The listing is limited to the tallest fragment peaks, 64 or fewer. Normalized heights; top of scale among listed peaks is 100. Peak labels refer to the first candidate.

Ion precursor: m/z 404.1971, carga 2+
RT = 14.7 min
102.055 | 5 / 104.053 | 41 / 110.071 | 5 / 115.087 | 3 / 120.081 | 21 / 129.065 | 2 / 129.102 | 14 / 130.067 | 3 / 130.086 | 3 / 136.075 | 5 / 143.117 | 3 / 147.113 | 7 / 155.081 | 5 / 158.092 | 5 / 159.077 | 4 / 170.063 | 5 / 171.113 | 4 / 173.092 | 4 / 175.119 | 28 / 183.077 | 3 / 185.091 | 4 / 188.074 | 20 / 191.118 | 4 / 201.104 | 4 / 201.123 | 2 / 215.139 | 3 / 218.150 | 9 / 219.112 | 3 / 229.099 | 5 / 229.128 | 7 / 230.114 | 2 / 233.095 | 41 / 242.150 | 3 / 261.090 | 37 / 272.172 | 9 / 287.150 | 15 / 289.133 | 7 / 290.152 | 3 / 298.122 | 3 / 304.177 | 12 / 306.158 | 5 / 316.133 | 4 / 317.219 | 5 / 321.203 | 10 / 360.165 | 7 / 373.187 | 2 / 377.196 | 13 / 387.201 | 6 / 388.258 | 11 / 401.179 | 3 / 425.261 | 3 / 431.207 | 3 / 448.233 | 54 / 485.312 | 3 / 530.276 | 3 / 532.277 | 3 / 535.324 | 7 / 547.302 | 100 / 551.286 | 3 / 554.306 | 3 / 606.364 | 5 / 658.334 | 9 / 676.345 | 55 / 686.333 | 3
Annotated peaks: imm. E 102.06 | imm. M 104.05 | int VA-CO 143.12 | y1-NH3 158.09 | int VA 171.11 | y1 175.12 | a2 233.10 | int VAA 242.15 | b2 261.09 | y2-NH3 289.13 | y2 306.16 | int VAAM 373.19 | y3 377.20 | y4-NH3 431.21 | y4 448.23 | y5-NH3 530.28 | y5 547.30 | y6-H2O 658.33 | y6 676.35
Rank 1: MEVAAMR - confident
Modifications: none
Formula: C32H58N10O10S2
Share of listed intensity explained: 61%
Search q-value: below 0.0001
From protein: Peptidase U32 (Amuc_1288, B2URM8)
Position in protein: 373-379
Order not fixed by the main ion series: none
Further peaks fit a co-eluting peptide: EAAFAVAK/2 at m/z 403.72, with y1 147.11 | y2 218.15 | y3 317.22 | y4 388.26 | y5 535.32 | y6 606.36

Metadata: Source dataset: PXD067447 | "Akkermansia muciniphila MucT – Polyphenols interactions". The sample derives from Akkermansia muciniphila ATCC BAA-835. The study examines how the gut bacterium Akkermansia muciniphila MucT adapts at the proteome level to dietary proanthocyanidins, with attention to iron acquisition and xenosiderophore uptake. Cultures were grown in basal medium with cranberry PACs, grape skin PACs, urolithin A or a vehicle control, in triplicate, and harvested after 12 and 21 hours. Recorded for this sample: strain: MucT (ATCC BAA-835); material: cells; medium: basal medium; treatment: vehicle control; time: 21 h. Proteins were subjected to digestion with trypsin. Run on Orbitrap Exploris 480, fragmented with HCD.